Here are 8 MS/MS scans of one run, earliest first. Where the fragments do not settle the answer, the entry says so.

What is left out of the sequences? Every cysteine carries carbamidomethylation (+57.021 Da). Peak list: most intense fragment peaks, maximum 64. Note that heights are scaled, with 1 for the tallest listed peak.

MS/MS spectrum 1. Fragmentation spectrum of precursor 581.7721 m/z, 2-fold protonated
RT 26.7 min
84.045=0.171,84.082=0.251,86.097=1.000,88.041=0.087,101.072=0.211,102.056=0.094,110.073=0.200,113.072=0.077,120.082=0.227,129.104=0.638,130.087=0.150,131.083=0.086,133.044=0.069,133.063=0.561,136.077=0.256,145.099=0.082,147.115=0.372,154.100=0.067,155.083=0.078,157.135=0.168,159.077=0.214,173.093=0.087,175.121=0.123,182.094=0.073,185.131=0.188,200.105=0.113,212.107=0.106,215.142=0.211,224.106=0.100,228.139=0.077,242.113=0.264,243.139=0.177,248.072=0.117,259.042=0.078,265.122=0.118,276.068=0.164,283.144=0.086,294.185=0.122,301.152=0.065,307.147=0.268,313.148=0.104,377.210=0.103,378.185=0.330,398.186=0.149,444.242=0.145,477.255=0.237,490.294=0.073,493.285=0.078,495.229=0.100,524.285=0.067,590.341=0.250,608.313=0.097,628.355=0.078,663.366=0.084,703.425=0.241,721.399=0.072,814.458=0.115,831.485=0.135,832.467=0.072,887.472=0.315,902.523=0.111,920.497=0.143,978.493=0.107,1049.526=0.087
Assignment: DCPNWITEK
Certainty: 0.95
Alternatives: none found
Chemical formula: C50H75N13O17S; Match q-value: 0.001; Taxon: Homo sapiens; Neutral mass: 1161.530 Da; Peptide ends: one end was not made by the enzyme
Explained peaks:
immonium E-H2O 84.05
immonium K-NH3 84.08
immonium L/I 86.10
a1 88.04
immonium E 102.06
y1-H2O 129.10
y1-NH3 130.09
immonium C(cam) 133.04
y1 147.12
a2 248.07
b2 276.07
y3 377.21
internal PNW 398.19
y7^2+ 444.24
y4 490.29
y7 887.47

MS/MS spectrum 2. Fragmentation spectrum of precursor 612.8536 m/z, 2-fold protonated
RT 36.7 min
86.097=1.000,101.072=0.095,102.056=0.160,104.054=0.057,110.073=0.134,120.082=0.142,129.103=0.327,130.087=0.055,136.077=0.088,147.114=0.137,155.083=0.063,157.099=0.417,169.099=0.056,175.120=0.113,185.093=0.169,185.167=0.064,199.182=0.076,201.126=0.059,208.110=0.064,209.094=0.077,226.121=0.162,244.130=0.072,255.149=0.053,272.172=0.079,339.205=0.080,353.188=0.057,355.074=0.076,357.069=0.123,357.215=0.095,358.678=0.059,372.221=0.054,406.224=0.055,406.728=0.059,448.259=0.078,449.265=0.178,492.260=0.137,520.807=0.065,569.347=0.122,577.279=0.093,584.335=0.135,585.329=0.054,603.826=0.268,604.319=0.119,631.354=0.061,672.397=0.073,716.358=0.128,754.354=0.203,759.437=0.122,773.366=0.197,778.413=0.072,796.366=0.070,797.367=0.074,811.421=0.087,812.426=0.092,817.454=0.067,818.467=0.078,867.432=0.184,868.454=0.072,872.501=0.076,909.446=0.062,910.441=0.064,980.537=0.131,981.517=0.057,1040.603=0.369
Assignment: SPPAISPLVSEK
Certainty: 0.80
Alternatives: none found
Neutral mass: 1223.693 Da
Explained peaks:
immonium L/I 86.10
immonium E 102.06
y1-H2O 129.10
y1-NH3 130.09
y1 147.11
a2 157.10
b2 185.09
b4 353.19
b5-H2O 448.26
y10^2+ 520.81
y6 672.40
y7 759.44
y8 872.50
y10 1040.60

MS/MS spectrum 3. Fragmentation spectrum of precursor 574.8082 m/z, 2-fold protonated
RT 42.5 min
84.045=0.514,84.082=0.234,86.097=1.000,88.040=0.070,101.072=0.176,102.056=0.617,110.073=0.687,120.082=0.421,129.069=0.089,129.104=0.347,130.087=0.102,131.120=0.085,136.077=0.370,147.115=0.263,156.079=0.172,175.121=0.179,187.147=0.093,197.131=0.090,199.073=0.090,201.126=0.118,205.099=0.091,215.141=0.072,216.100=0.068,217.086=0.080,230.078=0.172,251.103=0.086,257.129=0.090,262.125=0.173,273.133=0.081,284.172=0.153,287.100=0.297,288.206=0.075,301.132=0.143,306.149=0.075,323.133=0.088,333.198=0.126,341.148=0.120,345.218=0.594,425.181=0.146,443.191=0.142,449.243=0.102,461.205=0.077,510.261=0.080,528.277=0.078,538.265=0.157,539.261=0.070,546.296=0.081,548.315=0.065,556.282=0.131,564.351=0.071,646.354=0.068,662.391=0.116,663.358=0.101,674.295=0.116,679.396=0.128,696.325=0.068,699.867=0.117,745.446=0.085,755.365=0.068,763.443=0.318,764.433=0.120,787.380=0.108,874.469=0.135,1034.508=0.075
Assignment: DNGVTGFIPTK
Certainty: 0.99
Alternatives: none found
Chemical formula: C51H81N13O17; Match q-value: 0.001; Taxon: Homo sapiens; Neutral mass: 1147.602 Da; Peptide ends: one end was not made by the enzyme
Explained peaks:
immonium K-NH3 84.08
immonium L/I 86.10
a1 88.04
immonium F 120.08
y1-H2O 129.10
y1-NH3 130.09
y1 147.12
b2 230.08
b3 287.10
internal TGF 306.15
y3 345.22
y6 662.39
b7-NH3 674.30
y7 763.44
b8-NH3 787.38

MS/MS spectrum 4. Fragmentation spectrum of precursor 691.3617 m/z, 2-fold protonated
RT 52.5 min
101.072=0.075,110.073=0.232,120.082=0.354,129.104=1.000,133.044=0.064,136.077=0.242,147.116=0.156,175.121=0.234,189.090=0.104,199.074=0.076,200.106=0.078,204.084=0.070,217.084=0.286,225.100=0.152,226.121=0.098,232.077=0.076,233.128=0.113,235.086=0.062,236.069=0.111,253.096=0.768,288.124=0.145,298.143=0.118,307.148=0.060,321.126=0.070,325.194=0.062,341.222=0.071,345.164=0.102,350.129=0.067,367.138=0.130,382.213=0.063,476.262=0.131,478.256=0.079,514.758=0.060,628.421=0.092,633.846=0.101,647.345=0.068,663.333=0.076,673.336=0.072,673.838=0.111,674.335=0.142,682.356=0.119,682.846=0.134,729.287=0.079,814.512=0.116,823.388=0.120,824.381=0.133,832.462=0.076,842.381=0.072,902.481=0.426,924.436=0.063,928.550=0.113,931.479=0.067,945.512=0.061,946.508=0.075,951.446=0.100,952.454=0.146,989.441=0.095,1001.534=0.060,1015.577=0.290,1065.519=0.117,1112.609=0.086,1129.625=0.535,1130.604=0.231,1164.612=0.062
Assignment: DHNSNWNLLIR
Certainty: 0.99
Alternatives: none found
Chemical formula: C60H92N20O18; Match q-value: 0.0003; Taxon: Homo sapiens; Neutral mass: 1380.709 Da; Peptide ends: one end was not made by the enzyme
Explained peaks:
immonium H 110.07
y1 175.12
a2 225.10
b2-H2O 235.09
b2 253.10
internal NLL 341.22
b3 367.14
y5 628.42
y10^2+ 633.85
p-H2O^2+ 682.36
p-NH3^2+ 682.85
y7 928.55
y8 1015.58
y9 1129.63

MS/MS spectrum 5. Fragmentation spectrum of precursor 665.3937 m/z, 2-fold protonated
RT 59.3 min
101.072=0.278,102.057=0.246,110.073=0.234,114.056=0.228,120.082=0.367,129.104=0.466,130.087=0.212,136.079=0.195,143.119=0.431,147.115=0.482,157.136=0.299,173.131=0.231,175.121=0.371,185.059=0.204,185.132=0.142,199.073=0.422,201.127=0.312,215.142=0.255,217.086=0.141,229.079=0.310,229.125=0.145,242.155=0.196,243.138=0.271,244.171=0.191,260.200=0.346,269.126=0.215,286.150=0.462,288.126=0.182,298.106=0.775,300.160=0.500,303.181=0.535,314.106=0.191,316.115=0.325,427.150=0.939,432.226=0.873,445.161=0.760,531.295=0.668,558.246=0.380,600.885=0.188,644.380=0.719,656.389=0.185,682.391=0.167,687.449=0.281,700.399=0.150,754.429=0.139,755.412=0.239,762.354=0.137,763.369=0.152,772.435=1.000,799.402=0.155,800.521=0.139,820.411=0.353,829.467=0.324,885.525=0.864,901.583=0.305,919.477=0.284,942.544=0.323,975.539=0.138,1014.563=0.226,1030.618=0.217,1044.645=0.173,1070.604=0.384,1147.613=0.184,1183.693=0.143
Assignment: ADIETIGEILKK
Certainty: 0.80
Alternatives: none found
Neutral mass: 1328.773 Da
Explained peaks:
immonium E 102.06
y1-H2O 129.10
y1-NH3 130.09
y1 147.12
b3 300.16
p-H2O^2+ 656.39
y6 687.45
y8 901.58
y9 1030.62

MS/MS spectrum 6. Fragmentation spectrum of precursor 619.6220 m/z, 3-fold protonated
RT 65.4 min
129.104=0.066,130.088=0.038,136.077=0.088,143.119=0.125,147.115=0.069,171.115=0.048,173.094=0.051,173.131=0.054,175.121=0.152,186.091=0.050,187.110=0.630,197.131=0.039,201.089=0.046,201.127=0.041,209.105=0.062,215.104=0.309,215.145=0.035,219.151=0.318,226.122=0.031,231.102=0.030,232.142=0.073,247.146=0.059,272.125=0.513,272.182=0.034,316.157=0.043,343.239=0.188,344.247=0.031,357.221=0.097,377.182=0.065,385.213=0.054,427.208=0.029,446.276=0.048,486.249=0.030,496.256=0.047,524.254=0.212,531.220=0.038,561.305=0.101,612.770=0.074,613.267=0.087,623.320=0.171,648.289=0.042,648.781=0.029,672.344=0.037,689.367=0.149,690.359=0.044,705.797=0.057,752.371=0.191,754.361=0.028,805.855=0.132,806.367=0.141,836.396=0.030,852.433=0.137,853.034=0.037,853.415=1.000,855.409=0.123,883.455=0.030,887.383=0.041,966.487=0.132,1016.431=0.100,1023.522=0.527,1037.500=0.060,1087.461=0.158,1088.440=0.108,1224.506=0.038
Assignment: FVSIDAHAEECFFER
Certainty: 0.99
Alternatives: none found
Chemical formula: C83H117N21O26S; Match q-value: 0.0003; Taxon: Homo sapiens; Neutral mass: 1855.844 Da; Peptide ends: one end was not made by the enzyme
Explained peaks:
y1 175.12
a2 219.15
y3^2+ 226.12
b2 247.15
y9^2+ 612.77
y9^2+ isotope 613.27
y10^2+ 648.29
y11^2+ 705.80
b7-H2O 752.37
y13^2+ 805.86
y14^2+ 855.41
y6 887.38
y7 1016.43
y8 1087.46
y9 1224.51

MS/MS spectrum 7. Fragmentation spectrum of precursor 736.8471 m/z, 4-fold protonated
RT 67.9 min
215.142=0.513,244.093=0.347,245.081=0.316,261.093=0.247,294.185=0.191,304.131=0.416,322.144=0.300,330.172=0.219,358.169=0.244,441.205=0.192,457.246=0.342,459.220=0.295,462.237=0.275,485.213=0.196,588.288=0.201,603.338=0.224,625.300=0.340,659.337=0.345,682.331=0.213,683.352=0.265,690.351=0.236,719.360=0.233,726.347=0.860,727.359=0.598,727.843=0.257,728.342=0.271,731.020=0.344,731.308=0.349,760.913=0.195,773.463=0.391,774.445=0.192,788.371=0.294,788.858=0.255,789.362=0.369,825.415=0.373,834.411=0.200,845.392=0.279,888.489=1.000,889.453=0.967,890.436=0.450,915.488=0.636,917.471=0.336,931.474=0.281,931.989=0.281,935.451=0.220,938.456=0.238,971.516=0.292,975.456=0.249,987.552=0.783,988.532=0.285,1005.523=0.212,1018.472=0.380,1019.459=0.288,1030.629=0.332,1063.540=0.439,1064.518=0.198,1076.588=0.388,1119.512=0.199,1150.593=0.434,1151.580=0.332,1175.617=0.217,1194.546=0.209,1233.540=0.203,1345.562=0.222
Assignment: KGWTWHSPSCYWLGEDQVTYSEAR picked at isotope +1
Certainty: 0.90
Alternatives: none found
Chemical formula: C133H183N35O40S; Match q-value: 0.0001; Taxon: Homo sapiens; Neutral mass: 2943.359 Da (M+1 peak)
Explained peaks:
b5^2+ 330.17
y3-NH3 358.17
y4 462.24
y5 625.30
b5 659.34
y6 726.35
b12^2+ 788.86
b12^2+ isotope 789.36
y7 825.42
b13^2+ 845.39

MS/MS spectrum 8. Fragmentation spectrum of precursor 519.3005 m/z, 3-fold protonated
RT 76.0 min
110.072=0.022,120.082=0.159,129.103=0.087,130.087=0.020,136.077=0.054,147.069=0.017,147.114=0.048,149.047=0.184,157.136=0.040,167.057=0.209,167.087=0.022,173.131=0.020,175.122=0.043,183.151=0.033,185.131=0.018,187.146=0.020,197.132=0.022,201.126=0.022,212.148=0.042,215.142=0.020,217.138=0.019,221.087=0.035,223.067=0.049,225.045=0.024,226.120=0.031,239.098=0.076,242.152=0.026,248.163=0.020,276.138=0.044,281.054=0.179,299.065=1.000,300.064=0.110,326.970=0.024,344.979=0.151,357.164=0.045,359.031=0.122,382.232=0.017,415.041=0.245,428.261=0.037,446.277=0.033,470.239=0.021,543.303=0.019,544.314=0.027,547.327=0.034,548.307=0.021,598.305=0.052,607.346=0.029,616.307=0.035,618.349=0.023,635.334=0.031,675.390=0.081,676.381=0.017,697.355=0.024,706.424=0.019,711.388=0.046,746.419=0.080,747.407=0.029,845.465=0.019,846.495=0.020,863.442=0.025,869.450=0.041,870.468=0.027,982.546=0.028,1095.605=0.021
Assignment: IQPQMLVAGATSIAR
Certainty: 0.90
Alternatives: none found
Chemical formula: C67H118N20O20S; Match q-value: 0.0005; Taxon: Homo sapiens; Neutral mass: 1554.880 Da; Peptide ends: one end was not made by the enzyme
Explained peaks:
y1 175.12
b2 242.15
y4-H2O 428.26
y4 446.28
y5 547.33
b5 598.31
y6 618.35
y7 675.39
b6 711.39
y8 746.42

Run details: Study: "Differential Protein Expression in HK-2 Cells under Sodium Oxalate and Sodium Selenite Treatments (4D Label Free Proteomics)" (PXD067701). The specimen is from Homo sapiens. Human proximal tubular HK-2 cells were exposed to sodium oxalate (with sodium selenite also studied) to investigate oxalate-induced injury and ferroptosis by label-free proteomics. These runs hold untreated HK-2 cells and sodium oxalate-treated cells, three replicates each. Recorded for this sample: strain: HK-2; material: cells. Digested with trypsin. The mass spectrometer used was Q Exactive, with HCD as the fragmentation method.